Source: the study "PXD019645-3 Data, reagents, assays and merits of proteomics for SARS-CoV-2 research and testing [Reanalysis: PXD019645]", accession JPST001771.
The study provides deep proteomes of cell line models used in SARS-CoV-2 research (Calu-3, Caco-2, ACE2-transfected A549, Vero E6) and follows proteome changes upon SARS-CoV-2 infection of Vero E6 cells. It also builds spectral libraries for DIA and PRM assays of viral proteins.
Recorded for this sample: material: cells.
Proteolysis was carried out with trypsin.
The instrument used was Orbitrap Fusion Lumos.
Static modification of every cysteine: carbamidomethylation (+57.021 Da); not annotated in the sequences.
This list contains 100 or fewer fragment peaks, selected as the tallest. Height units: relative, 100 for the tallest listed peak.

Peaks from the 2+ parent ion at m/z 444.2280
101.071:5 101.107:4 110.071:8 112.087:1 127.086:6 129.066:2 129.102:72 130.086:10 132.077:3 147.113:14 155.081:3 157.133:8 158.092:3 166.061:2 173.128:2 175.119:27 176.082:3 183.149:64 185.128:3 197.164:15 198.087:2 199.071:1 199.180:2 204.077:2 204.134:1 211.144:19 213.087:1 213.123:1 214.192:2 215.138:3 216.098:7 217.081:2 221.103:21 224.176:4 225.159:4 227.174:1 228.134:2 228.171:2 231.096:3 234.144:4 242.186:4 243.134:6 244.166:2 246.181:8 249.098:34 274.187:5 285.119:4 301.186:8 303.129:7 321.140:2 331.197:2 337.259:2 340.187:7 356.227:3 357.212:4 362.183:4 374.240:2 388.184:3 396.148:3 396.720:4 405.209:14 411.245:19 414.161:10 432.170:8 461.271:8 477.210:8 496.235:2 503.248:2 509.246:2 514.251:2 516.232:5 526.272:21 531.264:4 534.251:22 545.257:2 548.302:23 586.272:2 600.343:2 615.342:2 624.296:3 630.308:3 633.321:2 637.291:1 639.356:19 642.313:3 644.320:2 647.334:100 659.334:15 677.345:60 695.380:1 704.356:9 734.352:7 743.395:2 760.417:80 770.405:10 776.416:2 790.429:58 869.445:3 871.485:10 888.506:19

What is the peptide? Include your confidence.
[-17.0265]-QHLDHVR
ID confidence: 99%

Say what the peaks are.
175.119 (y1) | 274.187 (y2) | 411.245 (y3) | 526.272 (y4) | 639.356 (y5) | 776.416 (y6) | 249.098 (b2) | 362.183 (b3) | 477.210 (b4) | 158.092 (y1-NH3) | 509.246 (y4-NH3) | 221.103 (a2) | 101.071 (imm Q) | 110.071 (imm H) | 112.087 (imm R-NH3)

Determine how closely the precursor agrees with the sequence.
The m/z should be 444.2278 in theory, so the error is +0.6 ppm.

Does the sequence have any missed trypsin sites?
None.

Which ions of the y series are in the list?
y1, y2, y3, y4, y5 and y6.

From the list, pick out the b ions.
b2, b3 and b4.